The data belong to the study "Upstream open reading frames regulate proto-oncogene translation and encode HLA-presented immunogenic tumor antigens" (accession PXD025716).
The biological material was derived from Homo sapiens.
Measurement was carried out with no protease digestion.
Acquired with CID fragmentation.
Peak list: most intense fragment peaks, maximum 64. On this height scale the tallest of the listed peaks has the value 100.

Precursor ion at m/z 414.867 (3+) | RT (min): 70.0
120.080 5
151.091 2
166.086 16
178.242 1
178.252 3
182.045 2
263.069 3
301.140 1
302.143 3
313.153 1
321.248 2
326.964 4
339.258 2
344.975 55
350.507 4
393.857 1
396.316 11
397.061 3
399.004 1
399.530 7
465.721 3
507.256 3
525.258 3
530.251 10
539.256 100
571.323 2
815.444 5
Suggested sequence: DM(ox)KTKYFFF (good, 90%)
Modifications: oxidation on M2; Chemical formula: C61H83N11O15S; Explained intensity: 55%; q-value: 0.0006; Protein: Signal peptidase complex subunit 3 (SPCS3, P61009); Protein's organism: Homo sapiens
Labelled peaks:
120.08	immonium F
166.09	y1
263.07	b2
302.14	b5-NH3²⁺
313.15	y2
465.72	b7²⁺
530.25	b8-H2O²⁺
539.26	b8²⁺